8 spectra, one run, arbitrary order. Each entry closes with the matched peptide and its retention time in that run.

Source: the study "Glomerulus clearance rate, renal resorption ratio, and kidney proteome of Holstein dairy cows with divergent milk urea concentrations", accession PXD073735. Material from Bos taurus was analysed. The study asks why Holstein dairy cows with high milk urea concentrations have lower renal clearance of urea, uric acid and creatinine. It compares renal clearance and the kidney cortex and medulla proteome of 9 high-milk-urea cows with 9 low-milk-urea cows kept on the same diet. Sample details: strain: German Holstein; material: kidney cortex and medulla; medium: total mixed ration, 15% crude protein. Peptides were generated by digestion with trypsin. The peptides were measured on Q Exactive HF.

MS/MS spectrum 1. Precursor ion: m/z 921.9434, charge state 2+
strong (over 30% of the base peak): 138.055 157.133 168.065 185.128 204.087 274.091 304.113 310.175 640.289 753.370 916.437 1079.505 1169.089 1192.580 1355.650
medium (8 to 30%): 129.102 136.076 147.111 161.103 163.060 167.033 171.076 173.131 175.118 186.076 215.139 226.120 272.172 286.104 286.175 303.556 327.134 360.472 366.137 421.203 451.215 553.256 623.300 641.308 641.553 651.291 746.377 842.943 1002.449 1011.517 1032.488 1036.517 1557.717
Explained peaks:
  147.111 y(1) +K
  310.175 y(2) +Y
  553.256 y(4) +NE
  640.289 y(5) +S
  753.370 y(6) +I
  916.437 y(7) +Y
  1079.505 y(8) +Y
  1192.580 y(9) +L
  1355.650 y(10) +Y
  1557.717 y(12) +SD
  185.128 b(2) +AL
  286.175 b(3) +T
  651.291 b(6) +SDY
  129.102 y(1)-H2O
  421.203 y(3)-H2O
  746.377 b(7)-H2O
  157.133 a(2)
  623.300 a(6)
  215.139 int LT
  286.104 int TSD-H2O
  304.113 int TSD
  327.134 int YY
  136.076 imm Y
Likeliest peptide: ALTSDYLYYISNEYK
Posterior probability: 0.99
Eluted at 75.4 min

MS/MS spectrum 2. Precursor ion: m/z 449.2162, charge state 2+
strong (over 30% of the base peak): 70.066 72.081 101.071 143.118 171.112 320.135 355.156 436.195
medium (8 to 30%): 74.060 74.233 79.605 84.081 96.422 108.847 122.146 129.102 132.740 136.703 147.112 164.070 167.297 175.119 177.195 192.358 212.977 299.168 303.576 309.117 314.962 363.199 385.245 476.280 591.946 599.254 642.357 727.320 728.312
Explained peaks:
  175.119 y(1) +R
  436.195 y(3) +SC[+71.0371]
  599.254 y(4) +Y
  727.320 y(5) +Q
  171.112 b(2) +AV
  299.168 b(3) +Q
  355.156 y(5)-H2O²⁺
  143.118 a(2)
  72.081 imm V
  101.071 imm Q
Likeliest peptide: AVQYSC[+71.0371]R
Posterior probability: 0.90
Eluted at 13.1 min

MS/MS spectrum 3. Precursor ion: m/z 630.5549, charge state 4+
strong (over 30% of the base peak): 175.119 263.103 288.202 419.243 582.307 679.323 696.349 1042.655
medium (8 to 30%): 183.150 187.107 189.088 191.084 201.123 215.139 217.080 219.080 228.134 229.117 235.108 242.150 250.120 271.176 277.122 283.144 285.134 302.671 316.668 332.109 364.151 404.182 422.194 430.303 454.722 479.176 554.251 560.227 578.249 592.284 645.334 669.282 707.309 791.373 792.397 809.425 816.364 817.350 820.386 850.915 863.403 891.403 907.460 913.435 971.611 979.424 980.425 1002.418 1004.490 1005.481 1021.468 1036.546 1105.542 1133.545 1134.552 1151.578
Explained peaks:
  175.119 y(1) +R
  288.202 y(2) +I
  419.243 y(3) +M
  582.307 y(4) +Y
  696.349 y(5) +N
  809.425 y(6) +L
  1036.546 y(9) +GGI
  1151.578 y(10) +N[+0.9840]
  791.373 y(20)³⁺
  263.103 b(2) +FD
  364.151 b(3) +T
  479.176 b(4) +D
  578.249 b(5) +V
  820.386 b(7) +EL
  271.176 y(2)-NH3
  283.144 y(4)-NH3²⁺
  679.323 y(5)-NH3
  792.397 y(6)-NH3
  1134.552 y(10)-NH3
  560.227 b(5)-H2O
  235.108 a(2)
  189.088 int DT-CO
  201.123 int VE-CO
  215.139 int LT
  217.080 int DT
  228.134 int LN
  229.117 int VE
  285.134 int FH
  332.109 int DTD
Likeliest peptide: FDTDVELTYFHN[+0.9840]GGILNYMIR
Posterior probability: 0.95
Eluted at 83.6 min

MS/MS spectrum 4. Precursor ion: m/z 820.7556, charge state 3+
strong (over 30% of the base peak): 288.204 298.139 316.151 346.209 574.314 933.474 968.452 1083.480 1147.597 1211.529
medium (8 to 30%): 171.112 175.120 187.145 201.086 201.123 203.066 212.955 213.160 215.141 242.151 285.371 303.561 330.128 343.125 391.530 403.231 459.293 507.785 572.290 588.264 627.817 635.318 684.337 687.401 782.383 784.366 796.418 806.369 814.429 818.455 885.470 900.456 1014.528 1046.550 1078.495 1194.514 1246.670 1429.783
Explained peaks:
  346.209 y(4)
  459.293 y(5) +L
  574.314 y(6) +D
  687.401 y(7) +L
  818.455 y(8) +M
  933.474 y(9) +D
  1046.550 y(10) +L
  1147.597 y(11) +T
  1246.670 y(12) +V
  588.264 b(6)
  814.429 b(8) +LL
  885.470 b(9) +A
  1014.528 b(10) +E
  201.123 y(2)-NH3
  343.125 b(4)-H2O
  796.418 b(8)-H2O
  242.151 int LGA
  330.128 int AEE
Likeliest peptide: ADSSVQLLAEEAVTLDMLDLGAAK
Posterior probability: 0.99
Eluted at 85.5 min

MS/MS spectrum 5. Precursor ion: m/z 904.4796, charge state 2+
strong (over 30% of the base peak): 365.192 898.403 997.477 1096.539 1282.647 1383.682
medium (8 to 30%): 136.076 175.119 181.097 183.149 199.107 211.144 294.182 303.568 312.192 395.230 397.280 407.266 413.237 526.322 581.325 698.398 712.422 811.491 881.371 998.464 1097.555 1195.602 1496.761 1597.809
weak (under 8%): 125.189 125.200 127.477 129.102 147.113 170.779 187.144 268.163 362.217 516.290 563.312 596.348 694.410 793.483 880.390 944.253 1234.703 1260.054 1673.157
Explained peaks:
  175.119 y(1) +R
  365.192 y(2) +W[+3.9949]
  898.403 y(7)
  997.477 y(8) +V
  1096.539 y(9) +V
  1195.602 y(10) +V
  1282.647 y(11) +S
  1383.682 y(12) +T
  1496.761 y(13) +I
  1597.809 y(14) +T
  211.144 b(2) +LP
  312.192 b(3) +T
  526.322 b(5) +IT
  712.422 b(7) +SV
  811.491 b(8) +V
  880.390 y(7)-H2O
  881.371 y(7)-NH3
  294.182 b(3)-H2O
  407.266 b(4)-H2O
  694.410 b(7)-H2O
  793.483 b(8)-H2O
  183.149 a(2)
  181.097 int PT-H2O
  199.107 int PT
  413.237 int PTIT
  136.076 imm Y
Likeliest peptide: LPTITSVVVPTGYDW[+3.9949]R
Posterior probability: 0.90
Eluted at 74.4 min

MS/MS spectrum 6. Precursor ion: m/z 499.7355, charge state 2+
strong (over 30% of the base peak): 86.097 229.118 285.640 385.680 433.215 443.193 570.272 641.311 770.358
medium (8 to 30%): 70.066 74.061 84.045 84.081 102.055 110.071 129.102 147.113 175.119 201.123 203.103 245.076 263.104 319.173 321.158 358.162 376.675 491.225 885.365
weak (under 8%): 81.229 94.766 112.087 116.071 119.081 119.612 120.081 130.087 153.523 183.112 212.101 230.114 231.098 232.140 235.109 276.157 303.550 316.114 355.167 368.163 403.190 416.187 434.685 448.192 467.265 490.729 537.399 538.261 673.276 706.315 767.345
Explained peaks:
  175.119 y(1) +R
  232.140 y(2) +G
  319.173 y(3) +S
  433.215 y(4) +N
  570.272 y(5) +H
  285.640 y(5)²⁺
  641.311 y(6) +A
  321.158 y(6)²⁺
  770.358 y(7) +E
  385.680 y(7)²⁺
  443.193 y(8)²⁺ +D
  229.118 b(2) +ID
  358.162 b(3) +E
  416.187 y(4)-NH3
  376.675 y(7)-H2O²⁺
  434.685 y(8)-NH3²⁺
  201.123 a(2)
  490.729 p-H2O²⁺
  491.225 p-NH3²⁺
  245.076 int DE
  316.114 int DEA
  84.045 imm E-H2O
  86.097 imm L/I
  102.055 imm E
  110.071 imm H
  112.087 imm R-NH3
Likeliest peptide: IDEAHNSGR
Posterior probability: 0.99
Eluted at 11.7 min

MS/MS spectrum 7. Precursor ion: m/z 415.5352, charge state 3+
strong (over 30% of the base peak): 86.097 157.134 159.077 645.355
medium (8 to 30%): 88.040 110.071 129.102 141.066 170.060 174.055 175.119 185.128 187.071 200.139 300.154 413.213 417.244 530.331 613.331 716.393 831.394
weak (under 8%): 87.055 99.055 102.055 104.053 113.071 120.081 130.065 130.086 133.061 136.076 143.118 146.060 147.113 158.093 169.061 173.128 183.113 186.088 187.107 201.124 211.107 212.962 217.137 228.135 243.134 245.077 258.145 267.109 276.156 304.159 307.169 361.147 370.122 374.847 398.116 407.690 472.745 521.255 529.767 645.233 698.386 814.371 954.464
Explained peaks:
  147.113 y(1) +K
  276.156 y(2) +E
  413.213 y(3) +H
  613.331 y(5) +SL
  307.169 y(5)²⁺
  831.394 y(6) +W[+31.9898]
  472.745 y(7)²⁺ +L
  529.767 y(8)²⁺ +N
  187.071 b(2) +DA
  129.102 y(1)-H2O
  130.086 y(1)-NH3
  258.145 y(2)-H2O
  407.690 y(6)-NH3²⁺
  521.255 y(8)-NH3²⁺
  169.061 b(2)-H2O
  814.371 b(7)-H2O
  88.040 a(1)
  159.077 a(2)
  158.093 int AN-CO
  173.128 int SL-CO
  183.113 int SL-H2O
  186.088 int AN
  200.139 int NL-CO
  201.124 int SL
  228.135 int NL
  267.109 int HE
  86.097 imm L/I
  87.055 imm N
  102.055 imm E
  110.071 imm H
Likeliest peptide: DANLW[+31.9898]SLHEK
Posterior probability: 0.90
Eluted at 42.0 min

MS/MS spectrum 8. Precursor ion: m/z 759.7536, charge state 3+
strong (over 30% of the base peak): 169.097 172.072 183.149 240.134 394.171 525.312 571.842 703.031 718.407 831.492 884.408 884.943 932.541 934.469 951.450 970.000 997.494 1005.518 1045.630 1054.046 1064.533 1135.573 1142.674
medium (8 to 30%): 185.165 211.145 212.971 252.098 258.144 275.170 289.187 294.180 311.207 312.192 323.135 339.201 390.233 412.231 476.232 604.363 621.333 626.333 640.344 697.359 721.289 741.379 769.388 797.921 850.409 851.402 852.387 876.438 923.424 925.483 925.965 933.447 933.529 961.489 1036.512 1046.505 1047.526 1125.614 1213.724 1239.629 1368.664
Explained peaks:
  289.187 y(3) +AAK
  390.233 y(4) +T
  604.363 y(6) +TI
  718.407 y(7) +N
  831.492 y(8) +L
  932.541 y(9) +T
  1045.630 y(10) +I
  1142.674 y(11) +P
  571.842 y(11)²⁺
  1213.724 y(12) +A
  621.333 b(6)
  850.409 b(8) +ND
  951.450 b(9) +T
  476.232 b(9)²⁺
  1064.533 b(10) +L
  1135.573 b(11) +A
  933.447 b(9)-H2O
  185.165 a(2)
  294.180 int PIT-H2O
  312.192 int PIT
Likeliest peptide: VIAEHANDTLAPITLNTITAAK
Posterior probability: 0.99
Eluted at 64.2 min